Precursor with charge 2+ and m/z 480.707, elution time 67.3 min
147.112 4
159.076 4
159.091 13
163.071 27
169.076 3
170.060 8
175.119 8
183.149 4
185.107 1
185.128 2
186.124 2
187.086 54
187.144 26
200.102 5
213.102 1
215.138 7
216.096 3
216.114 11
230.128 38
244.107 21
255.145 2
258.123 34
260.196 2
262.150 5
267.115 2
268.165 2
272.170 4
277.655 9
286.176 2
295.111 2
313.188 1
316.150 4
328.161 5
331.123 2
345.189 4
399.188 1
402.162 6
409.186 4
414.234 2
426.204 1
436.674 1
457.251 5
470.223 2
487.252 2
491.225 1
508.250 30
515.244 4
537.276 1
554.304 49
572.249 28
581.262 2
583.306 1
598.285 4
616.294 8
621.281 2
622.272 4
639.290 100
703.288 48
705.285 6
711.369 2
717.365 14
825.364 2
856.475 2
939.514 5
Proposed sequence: AWMYM(+15.99)SR
Match confidence: 98%
Elemental formula: C42H61N11O11S2
Monoisotopic mass: 959.3993 Da
Explained intensity: 48%
Cleavages seen: 5 of 6
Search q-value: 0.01
Protein match: Methyl-coenzyme M reductase subunit gamma (MMALV_03990, M9SFZ4)
Residues: 106-112
Observed mass: 959.399 Da
Peaks accounted for:
147.112 4 unassigned
159.076 4 unassigned
159.091 13 immonium W
163.071 27 unassigned
169.076 3 unassigned
170.060 8 unassigned
175.119 8 y1
183.149 4 unassigned
185.107 1 unassigned
185.128 2 unassigned
186.124 2 unassigned
187.086 54 unassigned
187.144 26 unassigned
200.102 5 unassigned
213.102 1 unassigned
215.138 7 unassigned
216.096 3 unassigned
216.114 11 unassigned
230.128 38 a2
244.107 21 unassigned
255.145 2 unassigned
258.123 34 b2
260.196 2 unassigned
262.150 5 y2
267.115 2 unassigned
268.165 2 unassigned
272.170 4 unassigned
277.655 9 unassigned
286.176 2 unassigned
295.111 2 unassigned
313.188 1 unassigned
316.150 4 unassigned
328.161 5 unassigned
331.123 2 unassigned
345.189 4 y3-CH4SO
399.188 1 unassigned
402.162 6 unassigned
409.186 4 y3
414.234 2 unassigned
426.204 1 unassigned
436.674 1 y6-NH3++
457.251 5 unassigned
470.223 2 unassigned
487.252 2 unassigned
491.225 1 unassigned
508.250 30 y4-CH4SO
515.244 4 unassigned
537.276 1 unassigned
554.304 49 unassigned
572.249 28 y4
581.262 2 unassigned
583.306 1 unassigned
598.285 4 unassigned
616.294 8 unassigned
621.281 2 unassigned
622.272 4 unassigned
639.290 100 y5-CH4SO
703.288 48 y5
705.285 6 unassigned
711.369 2 unassigned
717.365 14 unassigned
825.364 2 y6-CH4SO
856.475 2 unassigned
939.514 5 unassigned

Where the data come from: Experimental condition: organism: Methanomassiliicoccus luminyensis; strain: DSM 25720; material: cells; extract: whole cell extract; time: 10 days growth. The digest was prepared with trypsin. Recorded with HCD fragmentation (instrument: Q Exactive).